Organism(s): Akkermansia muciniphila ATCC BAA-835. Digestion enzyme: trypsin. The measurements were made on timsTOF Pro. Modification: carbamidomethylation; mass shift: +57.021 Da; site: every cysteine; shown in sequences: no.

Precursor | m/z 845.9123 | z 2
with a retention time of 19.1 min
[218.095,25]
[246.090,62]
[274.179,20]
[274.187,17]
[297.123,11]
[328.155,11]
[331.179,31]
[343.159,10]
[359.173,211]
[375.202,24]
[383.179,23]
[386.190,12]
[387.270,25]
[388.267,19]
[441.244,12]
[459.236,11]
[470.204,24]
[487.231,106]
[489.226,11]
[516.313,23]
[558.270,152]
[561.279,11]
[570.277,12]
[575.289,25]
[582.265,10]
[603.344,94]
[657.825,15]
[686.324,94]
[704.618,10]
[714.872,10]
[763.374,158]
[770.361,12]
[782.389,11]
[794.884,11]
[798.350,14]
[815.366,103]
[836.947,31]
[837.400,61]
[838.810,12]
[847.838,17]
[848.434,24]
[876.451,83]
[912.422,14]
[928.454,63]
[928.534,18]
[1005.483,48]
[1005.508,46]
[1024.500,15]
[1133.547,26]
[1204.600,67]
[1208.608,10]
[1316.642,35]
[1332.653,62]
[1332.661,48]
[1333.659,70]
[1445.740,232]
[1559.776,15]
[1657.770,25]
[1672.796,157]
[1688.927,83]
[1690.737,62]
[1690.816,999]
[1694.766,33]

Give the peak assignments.
274.187 (y2), 387.270 (y3), 516.313 (y4), 603.344 (y5), 763.374 (y6), 876.451 (y7), 1005.508 (y8), 1133.547 (y9), 1204.600 (y10), 1332.661 (y11), 1445.740 (y12), 246.090 (b2), 359.173 (b3), 487.231 (b4), 558.270 (b5), 686.324 (b6), 815.366 (b7), 928.454 (b8), 657.825 (y11-H2O++), 470.204 (b4-NH3), 798.350 (b7-NH3), 218.095 (a2), 331.179 (a3), 459.236 (a4), 837.400 (prec-NH3++), 1690.816 (prec), 441.244 (internal LQAQ), 1333.659 (y11 isotope)

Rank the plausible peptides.
NMLQAQELCSELVR - near certain, 99%

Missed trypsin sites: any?
Zero.